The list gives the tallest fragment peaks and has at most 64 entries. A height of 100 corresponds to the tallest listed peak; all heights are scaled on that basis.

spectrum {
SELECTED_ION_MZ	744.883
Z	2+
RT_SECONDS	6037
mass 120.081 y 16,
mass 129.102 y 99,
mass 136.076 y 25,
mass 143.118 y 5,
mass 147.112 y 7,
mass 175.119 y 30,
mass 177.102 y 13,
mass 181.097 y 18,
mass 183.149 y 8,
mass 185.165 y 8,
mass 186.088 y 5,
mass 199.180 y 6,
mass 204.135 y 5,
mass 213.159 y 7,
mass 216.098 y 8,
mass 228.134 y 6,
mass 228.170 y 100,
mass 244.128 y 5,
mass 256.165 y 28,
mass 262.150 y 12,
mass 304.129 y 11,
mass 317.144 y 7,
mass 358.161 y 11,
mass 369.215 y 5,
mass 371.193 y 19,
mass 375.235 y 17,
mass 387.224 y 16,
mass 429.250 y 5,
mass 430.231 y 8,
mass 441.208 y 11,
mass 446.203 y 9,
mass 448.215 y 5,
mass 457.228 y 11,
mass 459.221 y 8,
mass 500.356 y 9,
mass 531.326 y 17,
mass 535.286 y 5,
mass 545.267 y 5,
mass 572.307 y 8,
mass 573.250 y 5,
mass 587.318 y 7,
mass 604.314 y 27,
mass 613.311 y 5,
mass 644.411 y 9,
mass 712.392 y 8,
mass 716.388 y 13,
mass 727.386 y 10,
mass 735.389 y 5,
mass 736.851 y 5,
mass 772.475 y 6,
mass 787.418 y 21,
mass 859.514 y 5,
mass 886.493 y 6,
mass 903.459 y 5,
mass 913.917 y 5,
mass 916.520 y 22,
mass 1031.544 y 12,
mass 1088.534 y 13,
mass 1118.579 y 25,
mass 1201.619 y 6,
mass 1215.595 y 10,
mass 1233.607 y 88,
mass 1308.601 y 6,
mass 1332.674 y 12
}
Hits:
- (cam)-VVDSDGSQLGVISR (prob. 0.75)
Precursor neutral mass: 1487.751 Da
Peak assignments:
- 129.102: a1
- 175.119: y1
- 185.165: internal-VI-CO
- 213.159: internal-VI
- 216.098: internal-SQ
- 228.170: a2
- 256.165: b2
- 262.150: y2
- 371.193: b3
- 375.235: y3
- 531.326: y5
- 573.250: b5
- 644.411: y6
- 772.475: y7
- 916.520: y9
- 1031.544: y10
- 1118.579: y11
- 1215.595: y12-H2O
- 1233.607: y12
- 1332.674: y13

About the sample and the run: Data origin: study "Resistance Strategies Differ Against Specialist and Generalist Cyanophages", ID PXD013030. Conditions of this sample: organism: Synechococcus; treatment: cyanophage infection. Protease for the digest: trypsin. Precursors were fragmented using HCD; instrument: Q Exactive.